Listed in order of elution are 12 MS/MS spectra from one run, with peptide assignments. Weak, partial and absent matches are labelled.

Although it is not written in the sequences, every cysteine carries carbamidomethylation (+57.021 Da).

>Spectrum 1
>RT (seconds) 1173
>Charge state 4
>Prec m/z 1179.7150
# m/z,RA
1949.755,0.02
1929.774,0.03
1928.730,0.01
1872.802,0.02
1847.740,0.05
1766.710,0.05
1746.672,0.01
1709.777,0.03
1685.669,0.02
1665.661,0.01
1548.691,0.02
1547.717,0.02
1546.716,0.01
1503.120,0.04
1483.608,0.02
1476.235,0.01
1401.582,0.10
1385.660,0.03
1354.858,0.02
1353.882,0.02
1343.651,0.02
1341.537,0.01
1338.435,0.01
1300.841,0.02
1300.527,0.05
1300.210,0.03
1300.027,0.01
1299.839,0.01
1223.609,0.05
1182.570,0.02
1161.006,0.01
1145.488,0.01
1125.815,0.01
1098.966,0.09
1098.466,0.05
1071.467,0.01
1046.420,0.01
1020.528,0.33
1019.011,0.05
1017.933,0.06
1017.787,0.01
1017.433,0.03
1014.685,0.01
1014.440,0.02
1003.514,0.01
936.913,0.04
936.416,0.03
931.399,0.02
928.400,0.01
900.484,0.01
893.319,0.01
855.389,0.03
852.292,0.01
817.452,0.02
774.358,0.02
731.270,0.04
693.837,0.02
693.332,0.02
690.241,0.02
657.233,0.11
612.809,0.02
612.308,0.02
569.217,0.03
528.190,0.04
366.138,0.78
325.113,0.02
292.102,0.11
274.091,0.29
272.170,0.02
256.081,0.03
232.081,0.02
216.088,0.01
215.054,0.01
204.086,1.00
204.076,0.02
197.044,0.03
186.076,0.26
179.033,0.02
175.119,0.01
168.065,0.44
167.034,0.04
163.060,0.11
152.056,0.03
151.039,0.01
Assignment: TFKNESENTCQDVDECQQNPR with an N-glycan of composition HexNAc5Hex5NeuAc1 (+2116.756 Da) (unlocalised) [90%]
Matched peaks:
168.065 ox HexNAc-2H2O
175.119 y1+
186.076 ox HexNAc-H2O
204.086 ox HexNAc
272.170 y2+
274.091 ox NeuAc-H2O
292.102 ox NeuAc
366.138 ox HexHexNAc
528.190 ox Hex2HexNAc
657.233 ox HexHexNAcNeuAc
931.399 y7+
1046.420 y8+
1145.488 y9+
1300.027 Y0++
1401.582 Y1++
1503.120 Y2++
1746.672 y14-NH3+

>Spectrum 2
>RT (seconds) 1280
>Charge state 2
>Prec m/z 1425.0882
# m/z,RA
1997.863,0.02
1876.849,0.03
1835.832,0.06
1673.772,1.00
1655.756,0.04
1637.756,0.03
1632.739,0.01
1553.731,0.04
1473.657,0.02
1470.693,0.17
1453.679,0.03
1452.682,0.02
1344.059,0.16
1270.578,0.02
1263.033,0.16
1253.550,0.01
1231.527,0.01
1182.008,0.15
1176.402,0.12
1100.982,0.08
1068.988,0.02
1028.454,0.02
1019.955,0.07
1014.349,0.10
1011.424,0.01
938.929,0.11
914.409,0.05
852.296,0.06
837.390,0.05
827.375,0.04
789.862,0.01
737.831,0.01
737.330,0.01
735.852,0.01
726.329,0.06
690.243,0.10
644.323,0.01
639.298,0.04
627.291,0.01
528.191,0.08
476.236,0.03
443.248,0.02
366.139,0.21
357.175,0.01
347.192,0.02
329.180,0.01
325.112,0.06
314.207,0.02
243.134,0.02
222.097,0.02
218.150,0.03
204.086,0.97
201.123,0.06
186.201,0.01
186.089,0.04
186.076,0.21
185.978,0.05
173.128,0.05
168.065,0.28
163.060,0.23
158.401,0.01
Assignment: TVLEN(HexNAc2Hex6)STSYEEAK [90%]
Matched peaks:
168.065 ox HexNAc-2H2O
173.128 a2+
186.076 ox HexNAc-H2O
201.123 b2+
204.086 ox HexNAc
218.150 y2+
243.134 internal-LE
314.207 b3+
329.180 y3-H2O+
347.192 y3+
357.175 internal-LEN
366.139 ox HexHexNAc
443.248 b4+
476.236 y4+
528.191 ox Hex2HexNAc
627.291 b6-NH3+
639.298 y5+
644.323 b6+
726.329 y6+
735.852 Y0++
827.375 y7+
837.390 Y1++
914.409 y8+
938.929 Y2++
1011.424 y9-NH3+
1019.955 Y3++
1028.454 y9+
1100.982 Y4++
1182.008 Y5++
1253.550 b11+
1270.578 y11+
1470.693 Y0+
1673.772 Y1+
1876.849 Y2+

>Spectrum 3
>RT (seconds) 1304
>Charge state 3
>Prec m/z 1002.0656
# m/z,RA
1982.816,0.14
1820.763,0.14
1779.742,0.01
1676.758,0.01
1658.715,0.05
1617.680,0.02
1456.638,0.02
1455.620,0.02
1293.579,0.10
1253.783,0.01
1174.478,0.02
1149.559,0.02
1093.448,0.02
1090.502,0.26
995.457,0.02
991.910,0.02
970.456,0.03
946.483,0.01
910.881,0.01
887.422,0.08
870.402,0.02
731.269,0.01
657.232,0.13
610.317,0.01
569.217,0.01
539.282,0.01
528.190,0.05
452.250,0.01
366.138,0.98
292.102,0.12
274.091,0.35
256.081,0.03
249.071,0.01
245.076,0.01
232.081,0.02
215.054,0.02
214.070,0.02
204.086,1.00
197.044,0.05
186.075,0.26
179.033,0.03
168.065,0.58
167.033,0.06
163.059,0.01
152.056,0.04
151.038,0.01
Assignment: YN(HexNAc5Hex5NeuAc1)ASSFAK [90%]
Matched peaks:
168.065 ox HexNAc-2H2O
186.075 ox HexNAc-H2O
204.086 ox HexNAc
274.091 ox NeuAc-H2O
292.102 ox NeuAc
366.138 ox HexHexNAc
452.250 y4+
528.190 ox Hex2HexNAc
539.282 y5+
610.317 y6+
657.232 ox HexHexNAcNeuAc
887.422 Y0+
1090.502 Y1+
1293.579 Y2+
1455.620 Y3+
1617.680 Y4+
1779.742 Y5+

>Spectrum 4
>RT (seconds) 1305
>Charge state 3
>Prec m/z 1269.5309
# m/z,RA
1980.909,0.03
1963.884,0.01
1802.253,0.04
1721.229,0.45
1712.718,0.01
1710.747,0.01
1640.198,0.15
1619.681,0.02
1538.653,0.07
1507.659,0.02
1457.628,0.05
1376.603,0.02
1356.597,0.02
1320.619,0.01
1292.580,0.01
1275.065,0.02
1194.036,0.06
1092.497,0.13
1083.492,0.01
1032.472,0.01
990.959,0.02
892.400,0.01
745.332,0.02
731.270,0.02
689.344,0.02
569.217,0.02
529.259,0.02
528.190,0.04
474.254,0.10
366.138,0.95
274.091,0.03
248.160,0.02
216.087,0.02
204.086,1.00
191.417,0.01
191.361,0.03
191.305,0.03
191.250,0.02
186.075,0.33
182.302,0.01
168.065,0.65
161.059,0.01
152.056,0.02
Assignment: GKDLDTDFTNN(HexNAc5Hex5)ASQPETK [90%]
Matched peaks:
168.065 ox HexNAc-2H2O
186.075 ox HexNAc-H2O
204.086 ox HexNAc
248.160 y2+
366.138 ox HexHexNAc
474.254 y4+
528.190 ox Hex2HexNAc
529.259 b5+
689.344 y6+
745.332 b7+
892.400 b8+
990.959 Y0++
1092.497 Y1++
1194.036 Y2++
1275.065 Y3++
1292.580 b12+
1507.659 b14+
1980.909 Y0+

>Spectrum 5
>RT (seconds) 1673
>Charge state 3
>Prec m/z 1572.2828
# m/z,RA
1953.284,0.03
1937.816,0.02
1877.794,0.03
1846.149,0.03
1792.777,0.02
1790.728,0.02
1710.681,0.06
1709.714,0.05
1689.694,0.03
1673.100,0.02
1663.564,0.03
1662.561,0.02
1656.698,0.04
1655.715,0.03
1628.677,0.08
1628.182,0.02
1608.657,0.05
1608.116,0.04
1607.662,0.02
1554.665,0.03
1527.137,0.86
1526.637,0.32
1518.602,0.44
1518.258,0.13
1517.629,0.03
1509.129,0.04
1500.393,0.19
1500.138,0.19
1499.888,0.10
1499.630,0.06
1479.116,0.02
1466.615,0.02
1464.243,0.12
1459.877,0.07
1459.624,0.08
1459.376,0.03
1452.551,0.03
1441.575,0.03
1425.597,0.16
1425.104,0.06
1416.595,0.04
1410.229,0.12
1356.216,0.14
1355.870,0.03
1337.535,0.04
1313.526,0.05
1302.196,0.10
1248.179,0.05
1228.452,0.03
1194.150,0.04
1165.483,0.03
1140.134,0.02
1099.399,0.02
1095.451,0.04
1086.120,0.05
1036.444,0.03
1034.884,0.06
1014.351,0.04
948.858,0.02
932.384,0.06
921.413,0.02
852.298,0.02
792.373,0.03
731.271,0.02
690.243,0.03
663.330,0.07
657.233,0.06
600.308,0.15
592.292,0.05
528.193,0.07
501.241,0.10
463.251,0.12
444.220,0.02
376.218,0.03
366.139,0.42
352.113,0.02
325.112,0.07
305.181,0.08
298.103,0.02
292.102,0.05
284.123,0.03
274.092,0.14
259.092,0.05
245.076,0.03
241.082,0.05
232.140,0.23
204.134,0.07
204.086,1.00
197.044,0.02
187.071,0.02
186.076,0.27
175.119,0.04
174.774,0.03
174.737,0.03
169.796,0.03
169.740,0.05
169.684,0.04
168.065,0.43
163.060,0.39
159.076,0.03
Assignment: GYYNQSEAGSHTLQSMYGCDVGPDGR carrying about 1865 Da of N-glycan of unsettled composition, taking the precursor as the M+1 isotope peak [90%]
Matched peaks:
168.065 ox HexNAc-2H2O
175.119 y1+
186.076 ox HexNAc-H2O
204.086 ox HexNAc
232.140 y2+
366.139 ox HexHexNAc
444.220 y4+
501.241 y5+
528.193 ox Hex2HexNAc
600.308 y6+
932.384 y9+
1095.451 y10+
1313.526 y12+
1425.104 Y0++
1425.597 Y0++ iso1
1441.575 y13+
1526.637 Y1++
1527.137 Y1++ iso1
1554.665 y14+
1628.182 Y2++
1655.715 y15+
1792.777 y16+

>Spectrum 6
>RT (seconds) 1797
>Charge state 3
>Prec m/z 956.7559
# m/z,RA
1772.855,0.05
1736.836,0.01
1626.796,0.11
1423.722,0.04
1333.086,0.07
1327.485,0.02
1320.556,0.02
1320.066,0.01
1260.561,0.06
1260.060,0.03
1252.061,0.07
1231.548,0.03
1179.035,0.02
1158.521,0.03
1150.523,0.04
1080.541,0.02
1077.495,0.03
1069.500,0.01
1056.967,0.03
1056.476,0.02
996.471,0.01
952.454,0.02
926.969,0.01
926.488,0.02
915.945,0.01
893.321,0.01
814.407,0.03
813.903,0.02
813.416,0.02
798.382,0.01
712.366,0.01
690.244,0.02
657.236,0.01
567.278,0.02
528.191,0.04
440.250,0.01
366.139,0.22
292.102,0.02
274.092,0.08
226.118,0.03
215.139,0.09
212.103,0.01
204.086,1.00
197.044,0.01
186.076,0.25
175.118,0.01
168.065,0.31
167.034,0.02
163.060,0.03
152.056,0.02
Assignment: AGPNGTLFVADAYK with an N-glycan of about 1445 Da, composition not settled [90%]
Matched peaks:
168.065 ox HexNAc-2H2O
186.076 ox HexNAc-H2O
204.086 ox HexNAc
212.103 internal-PN
215.139 internal-TL
226.118 b3+
366.139 ox HexHexNAc
528.191 ox Hex2HexNAc
567.278 y5+
712.366 Y0++
813.416 y7+
813.903 Y1++
814.407 Y1++ iso1
926.488 y8+
996.471 Y3++
1077.495 Y4++
1158.521 Y5++
1423.722 Y0+
1626.796 Y1+
1772.855 Y1+Fuc+

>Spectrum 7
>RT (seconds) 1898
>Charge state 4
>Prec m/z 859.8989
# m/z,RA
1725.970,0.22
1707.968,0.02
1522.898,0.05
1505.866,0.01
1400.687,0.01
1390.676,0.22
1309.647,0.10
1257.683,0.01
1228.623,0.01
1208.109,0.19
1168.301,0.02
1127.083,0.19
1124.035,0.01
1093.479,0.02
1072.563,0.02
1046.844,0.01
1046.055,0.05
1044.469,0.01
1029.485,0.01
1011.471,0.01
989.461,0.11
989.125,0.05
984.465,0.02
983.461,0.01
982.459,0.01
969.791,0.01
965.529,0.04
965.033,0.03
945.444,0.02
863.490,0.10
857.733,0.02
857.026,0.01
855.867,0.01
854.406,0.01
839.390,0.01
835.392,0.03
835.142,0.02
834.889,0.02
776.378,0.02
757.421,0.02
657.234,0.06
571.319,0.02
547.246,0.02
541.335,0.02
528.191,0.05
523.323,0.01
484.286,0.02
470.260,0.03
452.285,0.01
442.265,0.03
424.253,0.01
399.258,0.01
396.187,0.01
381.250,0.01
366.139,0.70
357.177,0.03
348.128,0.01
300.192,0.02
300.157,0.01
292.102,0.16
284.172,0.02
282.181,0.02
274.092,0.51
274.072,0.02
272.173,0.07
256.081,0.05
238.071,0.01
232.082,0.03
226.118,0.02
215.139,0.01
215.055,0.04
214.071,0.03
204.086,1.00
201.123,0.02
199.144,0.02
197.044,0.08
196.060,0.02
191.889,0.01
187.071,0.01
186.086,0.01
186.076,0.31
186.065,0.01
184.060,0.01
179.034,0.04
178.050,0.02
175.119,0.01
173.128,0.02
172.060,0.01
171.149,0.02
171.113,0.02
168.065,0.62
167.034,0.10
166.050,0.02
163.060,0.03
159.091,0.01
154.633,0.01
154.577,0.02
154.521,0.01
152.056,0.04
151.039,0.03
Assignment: VVTVAALGTN(HexNAc4Hex5NeuAc1)ISIHK [90%]
Matched peaks:
168.065 ox HexNAc-2H2O
171.113 internal-VA
171.149 a2+
173.128 internal-VT-CO
186.076 ox HexNAc-H2O
199.144 b2+
201.123 internal-VT
204.086 ox HexNAc
274.092 ox NeuAc-H2O
282.181 b3-H2O+
284.172 y2+
292.102 ox NeuAc
300.192 b3+
366.139 ox HexHexNAc
381.250 b4-H2O+
399.258 b4+
452.285 b5-H2O+
484.286 y4+
523.323 b6-H2O+
528.191 ox Hex2HexNAc
541.335 b6+
657.234 ox HexHexNAcNeuAc
863.490 Y1++
965.033 Y2++
965.529 y9-NH3+
1046.055 Y3++
1127.083 Y4++
1208.109 Y5++
1522.898 Y0+
1725.970 Y1+

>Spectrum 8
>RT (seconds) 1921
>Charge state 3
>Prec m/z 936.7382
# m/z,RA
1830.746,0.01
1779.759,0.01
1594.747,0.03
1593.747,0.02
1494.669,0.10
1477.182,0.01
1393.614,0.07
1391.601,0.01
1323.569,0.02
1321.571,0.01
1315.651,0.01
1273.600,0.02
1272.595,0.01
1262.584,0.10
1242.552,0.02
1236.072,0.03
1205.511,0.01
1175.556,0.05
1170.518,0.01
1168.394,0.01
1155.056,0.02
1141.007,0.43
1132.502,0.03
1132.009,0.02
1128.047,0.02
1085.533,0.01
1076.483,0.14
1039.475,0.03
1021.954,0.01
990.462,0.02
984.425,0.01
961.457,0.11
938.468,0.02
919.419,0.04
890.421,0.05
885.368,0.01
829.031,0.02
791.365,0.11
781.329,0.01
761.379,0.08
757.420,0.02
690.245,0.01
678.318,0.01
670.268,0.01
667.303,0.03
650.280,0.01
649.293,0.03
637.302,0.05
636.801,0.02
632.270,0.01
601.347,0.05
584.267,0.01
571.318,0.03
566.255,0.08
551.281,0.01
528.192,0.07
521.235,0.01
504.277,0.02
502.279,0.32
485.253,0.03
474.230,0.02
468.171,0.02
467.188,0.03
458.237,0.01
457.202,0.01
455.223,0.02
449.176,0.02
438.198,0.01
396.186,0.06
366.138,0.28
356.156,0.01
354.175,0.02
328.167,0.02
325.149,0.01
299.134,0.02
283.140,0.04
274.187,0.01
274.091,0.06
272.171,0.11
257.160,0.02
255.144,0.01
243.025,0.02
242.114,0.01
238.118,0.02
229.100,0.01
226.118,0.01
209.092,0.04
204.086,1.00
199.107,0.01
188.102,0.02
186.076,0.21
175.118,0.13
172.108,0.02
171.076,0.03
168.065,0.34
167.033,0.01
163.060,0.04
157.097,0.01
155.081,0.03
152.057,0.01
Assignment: EPGSN(HexNAc2Hex2)VTMSVDAECVPMVR [90%]
Matched peaks:
155.081 internal-PG
168.065 ox HexNAc-2H2O
175.118 y1+
186.076 ox HexNAc-H2O
199.107 a2+
204.086 ox HexNAc
209.092 b2-H2O+
229.100 internal-PM
242.114 internal-PGS
257.160 y2-NH3+
274.187 y2+
328.167 internal-VPM
356.156 internal-PGSN
366.138 ox HexHexNAc
455.223 internal-PGSNV
467.188 b5-H2O+
468.171 b5-NH3+
485.253 y4-NH3+
502.279 y4+
528.192 ox Hex2HexNAc
566.255 b6-H2O+
584.267 b6+
601.347 y5+
667.303 b7-H2O+
761.379 y6+
885.368 b9-H2O+
890.421 y7+
961.457 y8+
1039.475 Y0++
1076.483 y9+
1141.007 Y1++
1175.556 y10+
1242.552 Y2++
1262.584 y11+
1323.569 Y3++
1393.614 y12+
1494.669 y13+
1593.747 y14+
1594.747 y14+ iso1

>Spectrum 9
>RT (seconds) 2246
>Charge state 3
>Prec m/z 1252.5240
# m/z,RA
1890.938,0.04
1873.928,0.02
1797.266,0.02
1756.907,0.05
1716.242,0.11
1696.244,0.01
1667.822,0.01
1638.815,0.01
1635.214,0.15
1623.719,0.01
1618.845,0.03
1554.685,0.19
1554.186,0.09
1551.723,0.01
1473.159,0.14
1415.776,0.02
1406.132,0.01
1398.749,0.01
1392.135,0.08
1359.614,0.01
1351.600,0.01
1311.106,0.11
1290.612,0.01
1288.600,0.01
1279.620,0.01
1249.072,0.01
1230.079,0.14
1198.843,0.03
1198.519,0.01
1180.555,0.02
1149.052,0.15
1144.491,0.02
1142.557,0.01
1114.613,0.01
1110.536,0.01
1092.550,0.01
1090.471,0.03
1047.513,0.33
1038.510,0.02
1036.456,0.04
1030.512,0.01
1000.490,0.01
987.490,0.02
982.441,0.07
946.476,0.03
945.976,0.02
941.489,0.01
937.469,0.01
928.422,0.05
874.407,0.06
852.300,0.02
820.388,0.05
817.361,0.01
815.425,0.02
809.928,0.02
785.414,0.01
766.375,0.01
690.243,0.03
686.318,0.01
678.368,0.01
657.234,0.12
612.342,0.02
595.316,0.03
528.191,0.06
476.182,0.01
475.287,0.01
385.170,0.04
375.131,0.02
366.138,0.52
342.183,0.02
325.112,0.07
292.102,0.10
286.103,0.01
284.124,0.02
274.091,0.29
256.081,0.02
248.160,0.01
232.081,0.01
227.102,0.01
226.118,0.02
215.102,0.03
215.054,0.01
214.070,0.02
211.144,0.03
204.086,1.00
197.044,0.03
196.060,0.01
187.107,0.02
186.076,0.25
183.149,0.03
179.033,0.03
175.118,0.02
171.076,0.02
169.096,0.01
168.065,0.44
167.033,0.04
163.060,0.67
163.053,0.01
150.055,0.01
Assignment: VDCTPLMYSLVHNLTK, glycosylated (about 1865 Da of glycan, composition uncertain) [90%]
Matched peaks:
168.065 ox HexNAc-2H2O
183.149 internal-PL-CO
186.076 ox HexNAc-H2O
187.107 a2+
204.086 ox HexNAc
211.144 internal-PL
215.102 b2+
248.160 y2+
342.183 internal-PLM
366.138 ox HexHexNAc
375.131 b3+
475.287 y4+
476.182 b4+
528.191 ox Hex2HexNAc
595.316 y5-NH3+
612.342 y5+
686.318 b6+
766.375 Y2+++
817.361 b7+
820.388 Y3+++
874.407 Y4+++
928.422 Y5+++
945.976 Y0++
946.476 Y0++ iso1
1047.513 Y1++
1149.052 Y2++
1180.555 b10+
1230.079 Y3++
1279.620 b11+
1311.106 Y4++
1392.135 Y5++
1398.749 y12-NH3+
1415.776 y12+
1890.938 Y0+

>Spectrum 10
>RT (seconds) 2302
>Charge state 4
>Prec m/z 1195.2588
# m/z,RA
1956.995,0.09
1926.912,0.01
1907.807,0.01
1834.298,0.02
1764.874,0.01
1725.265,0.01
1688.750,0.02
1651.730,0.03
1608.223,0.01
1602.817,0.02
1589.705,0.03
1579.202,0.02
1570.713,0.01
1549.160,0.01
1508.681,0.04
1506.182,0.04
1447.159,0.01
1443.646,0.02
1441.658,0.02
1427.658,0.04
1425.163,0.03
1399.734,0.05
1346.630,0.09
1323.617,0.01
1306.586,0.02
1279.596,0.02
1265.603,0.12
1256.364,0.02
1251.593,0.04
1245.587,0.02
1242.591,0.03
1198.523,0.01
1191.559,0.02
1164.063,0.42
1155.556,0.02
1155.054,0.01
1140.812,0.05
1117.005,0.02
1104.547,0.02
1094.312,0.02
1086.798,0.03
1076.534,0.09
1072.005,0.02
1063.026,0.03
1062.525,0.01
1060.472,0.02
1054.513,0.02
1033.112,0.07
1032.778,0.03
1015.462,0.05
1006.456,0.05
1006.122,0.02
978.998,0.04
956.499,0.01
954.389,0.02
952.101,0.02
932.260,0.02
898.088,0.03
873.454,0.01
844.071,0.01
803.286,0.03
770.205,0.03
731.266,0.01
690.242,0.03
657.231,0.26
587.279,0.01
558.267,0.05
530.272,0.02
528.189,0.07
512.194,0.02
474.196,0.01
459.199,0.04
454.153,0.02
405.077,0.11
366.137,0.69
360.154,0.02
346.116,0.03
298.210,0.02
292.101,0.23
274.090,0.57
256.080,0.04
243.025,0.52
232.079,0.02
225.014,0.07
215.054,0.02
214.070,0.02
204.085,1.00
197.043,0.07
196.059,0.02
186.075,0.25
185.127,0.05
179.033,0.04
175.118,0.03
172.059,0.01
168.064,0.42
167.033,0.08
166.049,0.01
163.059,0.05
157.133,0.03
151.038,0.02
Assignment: ALLPFDNLHDDPCLLTNR, glycosylated (about 2653 Da of glycan, composition uncertain), taking the precursor as the M+1 isotope peak [90%]
Matched peaks:
157.133 a2+
168.064 ox HexNAc-2H2O
175.118 y1+
185.127 b2+
186.075 ox HexNAc-H2O
204.085 ox HexNAc
274.090 ox NeuAc-H2O
292.101 ox NeuAc
298.210 b3+
360.154 internal-PFD
366.137 ox HexHexNAc
474.196 internal-PFDN
512.194 ox HexHexNAcFuc
528.189 ox Hex2HexNAc
587.279 internal-PFDNL
657.231 ox HexHexNAcNeuAc
844.071 Y2+++
873.454 y7+
898.088 Y3+++
952.101 Y4+++
1006.122 Y5+++
1006.456 Y5+++ iso1
1062.525 Y0++
1063.026 Y0++ iso1
1164.063 Y1++
1251.593 b11+
1265.603 Y2++
1346.630 Y3++
1427.658 Y4++
1508.681 b13+

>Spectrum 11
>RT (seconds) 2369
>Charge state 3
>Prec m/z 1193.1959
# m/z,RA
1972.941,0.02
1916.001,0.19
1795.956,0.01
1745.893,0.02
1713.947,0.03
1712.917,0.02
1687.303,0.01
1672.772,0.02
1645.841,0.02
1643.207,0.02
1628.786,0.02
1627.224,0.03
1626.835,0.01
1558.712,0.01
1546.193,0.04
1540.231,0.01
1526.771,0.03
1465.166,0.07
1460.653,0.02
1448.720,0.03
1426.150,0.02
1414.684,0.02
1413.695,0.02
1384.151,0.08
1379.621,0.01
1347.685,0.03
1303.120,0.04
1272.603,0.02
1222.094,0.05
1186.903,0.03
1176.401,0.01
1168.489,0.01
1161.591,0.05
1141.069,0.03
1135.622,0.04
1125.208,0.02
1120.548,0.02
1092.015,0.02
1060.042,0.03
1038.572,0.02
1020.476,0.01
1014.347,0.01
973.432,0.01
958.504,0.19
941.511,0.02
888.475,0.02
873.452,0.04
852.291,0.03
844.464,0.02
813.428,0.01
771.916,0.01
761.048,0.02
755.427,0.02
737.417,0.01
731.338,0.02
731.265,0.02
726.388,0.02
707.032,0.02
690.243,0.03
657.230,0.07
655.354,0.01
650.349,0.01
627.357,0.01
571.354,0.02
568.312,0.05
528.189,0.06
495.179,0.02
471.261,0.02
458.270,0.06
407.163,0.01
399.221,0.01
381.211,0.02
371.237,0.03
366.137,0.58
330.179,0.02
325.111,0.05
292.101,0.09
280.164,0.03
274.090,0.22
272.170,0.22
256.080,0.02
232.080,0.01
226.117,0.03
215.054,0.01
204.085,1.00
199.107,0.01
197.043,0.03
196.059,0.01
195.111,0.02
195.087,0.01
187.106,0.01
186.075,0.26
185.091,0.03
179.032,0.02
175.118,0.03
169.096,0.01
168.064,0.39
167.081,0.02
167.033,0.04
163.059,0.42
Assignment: GLPSLTSVSWNISVPR, glycosylated (about 1865 Da of glycan, composition uncertain) [90%]
Matched peaks:
167.081 internal-PS-H2O
168.064 ox HexNAc-2H2O
169.096 internal-SV-H2O
175.118 y1+
185.091 internal-PS
186.075 ox HexNAc-H2O
187.106 internal-SV
204.085 ox HexNAc
272.170 y2+
366.137 ox HexHexNAc
371.237 y3+
399.221 internal-PSLT
458.270 y4+
528.189 ox Hex2HexNAc
571.354 y5+
707.032 Y2+++
737.417 b8-H2O+
755.427 b8+
761.048 Y3+++
771.916 y14++
958.504 y8+
1060.042 Y2++
1141.069 Y3++
1222.094 Y4++
1303.120 Y5++
1712.917 Y0+
1916.001 Y1+

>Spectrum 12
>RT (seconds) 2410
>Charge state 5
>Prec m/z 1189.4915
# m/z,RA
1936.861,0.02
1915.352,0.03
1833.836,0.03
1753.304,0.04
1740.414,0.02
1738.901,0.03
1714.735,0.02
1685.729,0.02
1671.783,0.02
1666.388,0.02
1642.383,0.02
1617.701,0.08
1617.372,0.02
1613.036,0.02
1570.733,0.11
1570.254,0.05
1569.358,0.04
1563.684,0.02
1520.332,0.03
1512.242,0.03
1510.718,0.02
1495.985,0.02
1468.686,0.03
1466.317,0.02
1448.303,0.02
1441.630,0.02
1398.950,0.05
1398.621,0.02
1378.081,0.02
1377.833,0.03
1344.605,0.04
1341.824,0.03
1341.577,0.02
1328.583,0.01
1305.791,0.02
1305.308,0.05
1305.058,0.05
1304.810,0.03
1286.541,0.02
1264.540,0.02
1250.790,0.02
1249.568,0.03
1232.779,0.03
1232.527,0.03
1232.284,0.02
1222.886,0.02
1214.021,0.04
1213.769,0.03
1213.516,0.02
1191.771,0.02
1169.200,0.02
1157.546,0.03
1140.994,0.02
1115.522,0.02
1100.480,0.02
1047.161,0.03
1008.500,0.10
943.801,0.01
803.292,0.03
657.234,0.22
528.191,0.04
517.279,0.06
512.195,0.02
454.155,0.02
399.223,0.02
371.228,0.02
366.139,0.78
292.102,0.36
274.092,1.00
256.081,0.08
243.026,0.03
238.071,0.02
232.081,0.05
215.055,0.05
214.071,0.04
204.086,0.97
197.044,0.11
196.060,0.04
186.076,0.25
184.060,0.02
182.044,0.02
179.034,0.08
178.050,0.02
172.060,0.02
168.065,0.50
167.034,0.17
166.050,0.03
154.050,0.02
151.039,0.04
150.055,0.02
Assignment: unidentified

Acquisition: Proteins were subjected to digestion with trypsin. Fragmented using HCD.